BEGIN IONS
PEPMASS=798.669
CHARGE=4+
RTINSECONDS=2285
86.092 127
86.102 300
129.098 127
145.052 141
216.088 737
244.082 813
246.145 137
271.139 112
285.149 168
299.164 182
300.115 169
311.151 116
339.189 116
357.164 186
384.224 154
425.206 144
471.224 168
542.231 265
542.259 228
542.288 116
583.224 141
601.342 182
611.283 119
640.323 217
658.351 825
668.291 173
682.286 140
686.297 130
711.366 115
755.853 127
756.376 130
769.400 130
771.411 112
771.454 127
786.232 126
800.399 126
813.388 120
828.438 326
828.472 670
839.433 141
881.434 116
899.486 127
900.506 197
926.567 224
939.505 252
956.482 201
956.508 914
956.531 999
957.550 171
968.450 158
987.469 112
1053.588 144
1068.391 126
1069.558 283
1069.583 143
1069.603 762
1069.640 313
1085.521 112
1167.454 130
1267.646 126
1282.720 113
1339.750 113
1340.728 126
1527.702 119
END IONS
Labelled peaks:
601.342 y5
658.351 y6
771.454 y7
828.472 y8
956.531 y10
1069.603 y11
1282.720 y13
1339.750 y14
471.224 b4
542.259 b5
686.297 b7
1527.702 b15
939.505 y10-NH3
611.283 b6-H2O
668.291 b7-H2O
755.853 b15-NH3²⁺
271.139 internal GNV
384.224 internal LGNV
Suggested sequence: [Carbamidomethyl]-DALNASGLKPSDVDSVILGNVLGAGLGQNIAR (0.30)

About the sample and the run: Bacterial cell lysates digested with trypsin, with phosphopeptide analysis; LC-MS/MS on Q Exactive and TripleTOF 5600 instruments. Recorded for this sample: organism: Helicobacter pylori. The peptides come from proteins digested with trypsin.